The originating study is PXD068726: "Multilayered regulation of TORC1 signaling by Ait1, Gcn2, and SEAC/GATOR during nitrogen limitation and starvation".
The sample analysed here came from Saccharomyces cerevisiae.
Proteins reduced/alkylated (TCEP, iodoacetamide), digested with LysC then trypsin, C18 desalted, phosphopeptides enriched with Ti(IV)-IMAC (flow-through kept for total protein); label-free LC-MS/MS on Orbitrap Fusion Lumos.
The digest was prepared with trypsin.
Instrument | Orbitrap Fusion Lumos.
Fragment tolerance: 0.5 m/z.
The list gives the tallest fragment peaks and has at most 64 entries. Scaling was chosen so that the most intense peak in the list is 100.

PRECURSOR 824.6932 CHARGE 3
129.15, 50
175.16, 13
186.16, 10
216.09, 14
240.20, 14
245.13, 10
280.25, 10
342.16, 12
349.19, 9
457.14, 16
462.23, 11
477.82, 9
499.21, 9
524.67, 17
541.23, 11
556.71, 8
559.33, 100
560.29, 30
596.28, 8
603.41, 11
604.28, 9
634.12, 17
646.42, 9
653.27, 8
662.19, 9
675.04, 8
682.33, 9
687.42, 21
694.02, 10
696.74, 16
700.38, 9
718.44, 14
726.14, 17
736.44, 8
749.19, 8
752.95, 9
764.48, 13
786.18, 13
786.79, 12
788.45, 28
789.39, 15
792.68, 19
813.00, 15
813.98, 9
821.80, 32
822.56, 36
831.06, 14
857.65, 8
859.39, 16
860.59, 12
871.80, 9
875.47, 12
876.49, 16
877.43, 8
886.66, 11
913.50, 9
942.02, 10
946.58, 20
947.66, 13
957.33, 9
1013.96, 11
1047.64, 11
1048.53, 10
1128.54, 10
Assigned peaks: y1 +R at 175.16, y3 +SS at 349.19, y4 +L at 462.23, y5 +P at 559.33, y5++ at 280.25, y6 +K at 687.42, y7 +T at 788.45, y8 +A at 859.39, y9 +S at 946.58, y10 +T at 1047.64, y12++ +DE at 646.42, y13++ +G at 675.04, y15++ +QS(ph) at 822.56, b4-H2O at 457.14, b2 or y2-NH3 at 245.13, b8 or b17++ at 957.33, y5 M+1 at 560.29, y7 M+1 at 789.39, y9 M+1 at 947.66
Best candidate: EDDDEKPQS(ph)GDETSATKPLSSR (98%)
Modified residues: phosphorylation on S9
Precursor mass error: +9.7 ppm
Bonds covered: 12 of 21
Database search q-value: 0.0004
Protein match: Glutathione transferase 3 (GTT3, P39996)
Protein's organism: Saccharomyces cerevisiae
Neutral mass: 2471.058 Da
Order not shown by the fragments: E1-P7, Q8-S9, D11-E12